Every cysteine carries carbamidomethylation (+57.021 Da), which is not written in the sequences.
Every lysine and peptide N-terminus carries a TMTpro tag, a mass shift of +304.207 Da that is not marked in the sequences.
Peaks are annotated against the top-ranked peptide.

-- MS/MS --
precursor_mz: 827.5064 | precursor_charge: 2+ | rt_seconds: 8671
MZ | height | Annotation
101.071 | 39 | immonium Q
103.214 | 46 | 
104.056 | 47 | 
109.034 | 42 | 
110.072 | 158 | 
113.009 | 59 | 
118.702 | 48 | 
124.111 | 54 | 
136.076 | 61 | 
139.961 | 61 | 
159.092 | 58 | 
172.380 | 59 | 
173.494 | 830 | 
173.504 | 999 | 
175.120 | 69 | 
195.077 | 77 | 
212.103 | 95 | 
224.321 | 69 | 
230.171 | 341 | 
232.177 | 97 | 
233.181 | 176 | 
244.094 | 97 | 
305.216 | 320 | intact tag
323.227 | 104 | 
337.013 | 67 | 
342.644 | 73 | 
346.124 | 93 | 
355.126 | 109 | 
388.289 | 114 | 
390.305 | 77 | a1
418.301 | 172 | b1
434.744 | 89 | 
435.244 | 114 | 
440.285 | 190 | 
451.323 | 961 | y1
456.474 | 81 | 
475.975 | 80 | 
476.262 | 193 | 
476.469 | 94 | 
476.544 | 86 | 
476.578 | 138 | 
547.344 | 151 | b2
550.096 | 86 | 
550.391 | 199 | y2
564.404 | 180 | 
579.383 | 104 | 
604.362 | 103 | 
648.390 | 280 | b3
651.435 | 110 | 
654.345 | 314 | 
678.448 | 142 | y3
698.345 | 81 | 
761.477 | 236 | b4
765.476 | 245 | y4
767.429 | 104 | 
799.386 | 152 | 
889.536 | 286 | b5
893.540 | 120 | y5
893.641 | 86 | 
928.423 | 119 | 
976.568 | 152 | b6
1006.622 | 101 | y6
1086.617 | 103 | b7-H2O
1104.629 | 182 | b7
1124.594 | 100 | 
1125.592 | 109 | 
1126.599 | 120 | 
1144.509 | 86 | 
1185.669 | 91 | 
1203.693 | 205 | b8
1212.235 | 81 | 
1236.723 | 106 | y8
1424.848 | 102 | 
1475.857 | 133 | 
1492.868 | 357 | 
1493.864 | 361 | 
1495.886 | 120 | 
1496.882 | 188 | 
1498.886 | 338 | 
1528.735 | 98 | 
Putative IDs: {"LETLQSQVK": 0.99}
Modifications: only the fixed ones
Formula: C61[13C]14H130N14[15N]4O22
Theoretical neutral mass: 1652.9958 Da
Mass error: +1.5 ppm
Organism: Mus musculus
Measured neutral mass: 1652.998 Da
Apparently also in the isolation window: YADLTEDQLPSCESLK (3+, m/z 826.43): y2 at 564.404, y3 at 651.435, b3 at 654.345, b4 at 767.429, y7 at 1124.594

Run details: Sample source (organism): Mus musculus. The digest was prepared with trypsin. Spectra from Orbitrap Fusion, fragmentation method HCD.